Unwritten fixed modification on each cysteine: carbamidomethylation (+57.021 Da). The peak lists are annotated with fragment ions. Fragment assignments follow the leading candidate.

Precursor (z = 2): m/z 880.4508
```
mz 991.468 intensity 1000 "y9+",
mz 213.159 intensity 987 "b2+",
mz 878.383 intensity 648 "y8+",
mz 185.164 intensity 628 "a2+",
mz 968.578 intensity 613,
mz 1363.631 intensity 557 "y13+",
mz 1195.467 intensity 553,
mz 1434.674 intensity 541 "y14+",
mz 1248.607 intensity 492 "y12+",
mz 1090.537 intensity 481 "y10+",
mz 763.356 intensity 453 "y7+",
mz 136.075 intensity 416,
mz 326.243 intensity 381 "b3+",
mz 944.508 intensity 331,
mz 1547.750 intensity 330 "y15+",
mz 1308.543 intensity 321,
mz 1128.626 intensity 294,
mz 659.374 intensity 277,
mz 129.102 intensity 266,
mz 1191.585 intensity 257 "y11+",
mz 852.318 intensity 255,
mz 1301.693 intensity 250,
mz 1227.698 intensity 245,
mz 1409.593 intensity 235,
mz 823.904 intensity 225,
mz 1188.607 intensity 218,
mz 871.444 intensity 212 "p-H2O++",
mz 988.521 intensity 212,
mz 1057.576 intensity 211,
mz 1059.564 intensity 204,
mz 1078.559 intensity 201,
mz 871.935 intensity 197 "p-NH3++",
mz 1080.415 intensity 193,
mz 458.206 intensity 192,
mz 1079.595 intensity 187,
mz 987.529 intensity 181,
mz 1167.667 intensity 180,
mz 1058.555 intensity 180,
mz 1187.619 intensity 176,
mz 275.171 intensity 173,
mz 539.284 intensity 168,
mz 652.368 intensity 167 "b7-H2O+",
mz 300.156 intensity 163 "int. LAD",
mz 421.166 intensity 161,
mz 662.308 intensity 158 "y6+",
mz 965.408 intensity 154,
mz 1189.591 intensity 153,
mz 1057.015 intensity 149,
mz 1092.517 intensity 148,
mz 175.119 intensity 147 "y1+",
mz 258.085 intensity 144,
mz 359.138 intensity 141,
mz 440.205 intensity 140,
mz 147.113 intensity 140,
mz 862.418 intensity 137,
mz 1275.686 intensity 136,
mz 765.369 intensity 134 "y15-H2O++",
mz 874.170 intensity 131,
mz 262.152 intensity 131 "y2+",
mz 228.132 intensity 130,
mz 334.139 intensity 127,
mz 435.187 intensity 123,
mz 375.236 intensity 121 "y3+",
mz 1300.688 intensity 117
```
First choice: IVLADGTVLDTGDDISR
Confidence: probable, 90%
Elemental formula: C74H126N20O29
Monoisotopic mass: 1758.9000 Da
Mass error: -7.3 ppm
Backbone bonds with an ion: 13 of 16
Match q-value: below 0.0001
Neutral mass: 1758.887 Da

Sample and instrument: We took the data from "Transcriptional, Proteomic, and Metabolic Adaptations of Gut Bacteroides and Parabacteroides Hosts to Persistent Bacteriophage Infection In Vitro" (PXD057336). Cleavage enzyme: trypsin. Instrument used: Orbitrap Exploris 480. Fragmentation used: HCD.